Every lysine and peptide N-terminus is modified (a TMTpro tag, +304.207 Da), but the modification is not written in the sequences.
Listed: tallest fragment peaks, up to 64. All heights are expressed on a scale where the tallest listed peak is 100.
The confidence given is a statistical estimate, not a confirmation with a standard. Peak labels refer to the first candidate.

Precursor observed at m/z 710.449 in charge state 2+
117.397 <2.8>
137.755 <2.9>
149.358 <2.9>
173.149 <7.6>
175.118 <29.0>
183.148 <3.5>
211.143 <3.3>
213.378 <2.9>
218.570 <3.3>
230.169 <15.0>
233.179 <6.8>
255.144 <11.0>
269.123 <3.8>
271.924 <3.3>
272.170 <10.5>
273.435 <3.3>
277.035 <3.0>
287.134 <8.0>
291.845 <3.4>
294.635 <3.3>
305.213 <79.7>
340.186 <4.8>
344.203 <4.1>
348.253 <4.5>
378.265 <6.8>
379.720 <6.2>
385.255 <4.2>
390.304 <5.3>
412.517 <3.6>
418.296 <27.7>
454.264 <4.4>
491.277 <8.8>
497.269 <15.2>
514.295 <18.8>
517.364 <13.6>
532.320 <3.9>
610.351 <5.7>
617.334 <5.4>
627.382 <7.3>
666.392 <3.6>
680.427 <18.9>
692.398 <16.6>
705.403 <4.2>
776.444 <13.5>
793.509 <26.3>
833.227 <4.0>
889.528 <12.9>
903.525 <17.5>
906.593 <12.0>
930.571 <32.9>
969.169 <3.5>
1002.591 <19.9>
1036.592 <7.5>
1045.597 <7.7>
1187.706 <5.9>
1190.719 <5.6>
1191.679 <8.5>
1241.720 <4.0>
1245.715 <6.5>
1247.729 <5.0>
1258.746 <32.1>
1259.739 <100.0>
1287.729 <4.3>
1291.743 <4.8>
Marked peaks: 175.118 (y1+ +R), 514.295 (y4+ +PLE), 627.382 (y5+ +L), 903.525 (y7+ +YI), 1002.591 (y8+ +V), 418.296 (b1+ +L), 517.364 (b2+ +V), 680.427 (b3+ +Y), 793.509 (b4+ +I), 906.593 (b5+ +L), 287.134 (y2-NH3+), 497.269 (y4-NH3+), 610.351 (y5-NH3+), 390.304 (a1+), 340.186 (internal PLE), 305.213 (tag ion)
Candidates, best first: {"LVYILPLER": "99%"}
Modified residues: only the fixed ones
Calculated mass: 1418.8822 Da
Explained intensity: 42%
Precursor neutral mass: 1418.883 Da
Order not fixed by the main ion series: P6-E8

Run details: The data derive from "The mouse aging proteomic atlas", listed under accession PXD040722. Biological source: Mus musculus. Recorded for this sample: strain: C57BL/6J; genotype: wild type; mixed in run: ages 6, 15, 24 and 30 months. Peptides were generated by digestion with trypsin. Mass spectrometer used: Orbitrap Fusion Lumos.